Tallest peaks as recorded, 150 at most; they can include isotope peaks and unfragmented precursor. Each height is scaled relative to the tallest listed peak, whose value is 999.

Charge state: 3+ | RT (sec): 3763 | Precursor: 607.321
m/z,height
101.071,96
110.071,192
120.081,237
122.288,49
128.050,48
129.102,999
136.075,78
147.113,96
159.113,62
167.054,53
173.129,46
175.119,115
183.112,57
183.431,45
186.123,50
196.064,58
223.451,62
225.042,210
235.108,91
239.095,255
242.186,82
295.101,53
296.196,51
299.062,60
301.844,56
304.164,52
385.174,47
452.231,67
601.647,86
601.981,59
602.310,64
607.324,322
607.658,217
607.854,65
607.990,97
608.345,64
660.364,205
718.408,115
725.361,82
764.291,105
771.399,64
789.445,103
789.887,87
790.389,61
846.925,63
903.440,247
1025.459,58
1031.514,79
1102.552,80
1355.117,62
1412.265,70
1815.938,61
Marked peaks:
101.071	Q immonium
120.081	F immonium
175.119	y1
242.186	b2
304.164	y2
452.231	y7(2+)
601.647	p-17(3+)
601.981	p-17(3+) M+1
607.324	p(3+)
607.658	p(3+) M+1
607.990	p(3+) M+2
660.364	y5
718.408	b6
725.361	y12(2+)
771.399	y6-17
789.445	b7
789.887	y13(2+)
790.389	y13(2+) M+1
903.440	y7
1031.514	y8
1102.552	y9
ID: KLESFLAQDQDLKER
Match confidence: very high, 99%
Mods: none
Chemical formula: C79H130N22O27
Monoisotopic mass: 1818.9476 Da
Matched intensity: 43%
Source protein: Probable ATP-dependent RNA helicase DDX10 (Ddx10, Q80Y44)
Protein positions: 454-468
Taxon: Mus musculus
Observed mass: 1818.941 Da
Stretches of unproven order: K1-L2, S4-L6, D9-Q10, D11-K13

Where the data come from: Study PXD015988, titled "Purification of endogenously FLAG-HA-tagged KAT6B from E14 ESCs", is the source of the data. The sample comes from Mus musculus. Nuclear extract, anti-FLAG bead pull-down, 3xFLAG peptide elution, SDS-PAGE, in-gel trypsin digestion, StageTip cleanup; nanoLC on 50 cm EASY-Spray column, Orbitrap Fusion Lumos DDA with HCD and ion trap MS2. Sample details: strain: E14 embryonic stem cells; material: nuclear extract; genotype: endogenous N-terminal FLAG-HA-tagged Kat6b; treatment: FLAG affinity purification, bait KAT6B; extract: anti-FLAG pull-down eluate, in-gel trypsin digest. The proteins were cleaved with trypsin. Data were collected with HCD fragmentation on Orbitrap Fusion Lumos.